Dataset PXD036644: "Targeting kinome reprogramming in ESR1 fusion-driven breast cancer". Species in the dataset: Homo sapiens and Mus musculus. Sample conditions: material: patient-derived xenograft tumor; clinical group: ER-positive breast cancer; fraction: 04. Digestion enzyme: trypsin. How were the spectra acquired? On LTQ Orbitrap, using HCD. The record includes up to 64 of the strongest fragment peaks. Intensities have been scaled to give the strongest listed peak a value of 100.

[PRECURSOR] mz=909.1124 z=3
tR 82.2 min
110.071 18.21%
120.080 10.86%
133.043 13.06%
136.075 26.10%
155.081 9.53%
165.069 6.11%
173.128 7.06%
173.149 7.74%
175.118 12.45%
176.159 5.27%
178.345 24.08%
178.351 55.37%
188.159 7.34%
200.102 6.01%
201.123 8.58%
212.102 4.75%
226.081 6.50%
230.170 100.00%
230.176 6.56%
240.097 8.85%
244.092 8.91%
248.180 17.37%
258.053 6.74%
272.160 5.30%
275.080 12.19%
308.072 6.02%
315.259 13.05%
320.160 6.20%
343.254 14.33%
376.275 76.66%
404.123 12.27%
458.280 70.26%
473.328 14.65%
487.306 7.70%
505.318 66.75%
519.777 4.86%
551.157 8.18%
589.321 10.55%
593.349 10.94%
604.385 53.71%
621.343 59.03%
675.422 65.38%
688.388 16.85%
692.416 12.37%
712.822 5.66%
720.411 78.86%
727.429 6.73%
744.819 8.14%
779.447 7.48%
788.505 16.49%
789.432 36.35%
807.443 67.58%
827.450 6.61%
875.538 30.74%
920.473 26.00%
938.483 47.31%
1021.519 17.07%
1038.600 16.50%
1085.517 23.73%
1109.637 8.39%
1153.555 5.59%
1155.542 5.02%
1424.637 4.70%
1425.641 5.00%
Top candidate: [+229.1629]-LDYVSMM[+15.9949]C[+57.0215]NEQAYSLAVEK[+229.1629], 50% or [+229.1629]-LDYVSMM[+15.9949]C[+57.0215]NEQAYSIAVEK[+229.1629], 50%
Neutral mass: 2724.315 Da
Labelled peaks under the best match: y(1) +K[+229.1629] 376.275; y(2) +E 505.318; y(3) +V 604.385; y(4) +A 675.422; y(5) +L 788.505; y(6) +S 875.538; y(7) +Y 1038.600; y(8) +A 1109.637; b(1) +[+229.1629]-L 343.254; b(2) +D 458.280; b(3) +Y 621.343; b(4) +V 720.411; b(5) +S 807.443; b(6) +M 938.483; b(7) +M[+15.9949] 1085.517; y(2)-H2O 487.306; b(5)-H2O 789.432; b(6)-H2O 920.473; b(7)-CH4SO 1021.519; b(10)-CH4SO 1424.637; a(1) 315.259; a(3) 593.349; a(4) 692.416; a(5) 779.447; int. SL-CO 173.128; int. QA 200.102; int. SL 201.123; int. NE-H2O 226.081; int. NE 244.092; int. SLA 272.160; int. C[+57.0215]N 275.080; int. M[+15.9949]C[+57.0215] 308.072; int. C[+57.0215]NE 404.123; int. M[+15.9949]C[+57.0215]NE 551.157; imm. C(cam) 133.043; imm. Y 136.075; tag ion 230.170; b(10)-CH4SO M+1 1425.641